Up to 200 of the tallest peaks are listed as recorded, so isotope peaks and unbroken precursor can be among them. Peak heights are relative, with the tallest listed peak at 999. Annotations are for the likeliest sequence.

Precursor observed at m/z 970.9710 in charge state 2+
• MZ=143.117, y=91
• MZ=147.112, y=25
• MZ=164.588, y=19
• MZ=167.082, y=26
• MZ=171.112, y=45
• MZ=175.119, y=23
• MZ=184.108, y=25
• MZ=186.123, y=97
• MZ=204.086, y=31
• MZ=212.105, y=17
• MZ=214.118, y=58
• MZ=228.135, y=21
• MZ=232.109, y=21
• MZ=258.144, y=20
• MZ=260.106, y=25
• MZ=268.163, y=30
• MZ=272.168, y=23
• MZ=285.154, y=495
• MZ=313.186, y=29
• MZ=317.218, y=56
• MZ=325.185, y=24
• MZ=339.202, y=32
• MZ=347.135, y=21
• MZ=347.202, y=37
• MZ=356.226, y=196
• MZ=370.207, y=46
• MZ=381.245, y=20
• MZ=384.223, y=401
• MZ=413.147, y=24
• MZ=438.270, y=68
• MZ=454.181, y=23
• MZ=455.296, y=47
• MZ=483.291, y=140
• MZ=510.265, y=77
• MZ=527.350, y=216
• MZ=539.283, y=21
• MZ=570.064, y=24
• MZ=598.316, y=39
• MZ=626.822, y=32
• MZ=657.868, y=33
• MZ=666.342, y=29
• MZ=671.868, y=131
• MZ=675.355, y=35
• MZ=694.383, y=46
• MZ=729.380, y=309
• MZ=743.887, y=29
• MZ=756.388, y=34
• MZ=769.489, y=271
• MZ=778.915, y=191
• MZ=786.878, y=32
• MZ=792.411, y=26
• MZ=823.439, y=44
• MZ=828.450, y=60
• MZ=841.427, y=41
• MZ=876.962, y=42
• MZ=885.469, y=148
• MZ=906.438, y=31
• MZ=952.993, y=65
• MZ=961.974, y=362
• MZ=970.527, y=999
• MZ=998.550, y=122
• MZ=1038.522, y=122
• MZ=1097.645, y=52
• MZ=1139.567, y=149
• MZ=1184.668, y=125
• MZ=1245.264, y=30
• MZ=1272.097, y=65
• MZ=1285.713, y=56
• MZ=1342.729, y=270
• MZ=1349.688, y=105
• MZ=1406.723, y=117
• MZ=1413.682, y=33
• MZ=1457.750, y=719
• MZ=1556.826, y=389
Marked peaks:
* 175.119 = y1
* 347.202 = y3
* 510.265 = y4
* 694.383 = y6
* 823.439 = y7
* 1038.522 = y9
* 1139.567 = y10
* 626.822 = y11++
* 1349.688 = y12
* 675.355 = y12++
* 1406.723 = y13
* 841.427 = y16++
* 260.106 = b2
* 347.135 = b3
* 666.342 = y12-H2O++
* 1413.682 = b14-H2O
* 232.109 = a2
* 961.974 = parent-H2O++
Call: QMSTSGPLTSQEAIYTAR
Chance of being right: 0.99
Mods: none | Molecular formula: C81H133N23O30S | Calculated mass: 1939.9309 Da | Error: -1.8 ppm | Cleavages seen: 12 of 17 | Measured neutral mass: 1939.927 Da | Order not fixed by the main ion series: Q1-M2, T4-S5, S10-Q11, A13-I14, T16-A17

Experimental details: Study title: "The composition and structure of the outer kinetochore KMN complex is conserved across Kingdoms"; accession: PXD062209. Species: Arabidopsis thaliana. Sample conditions: material: cell suspension culture; extract: GSrhino affinity purification, on-bead digest. Protease for the digest: trypsin. For these measurements the instrument was Q Exactive.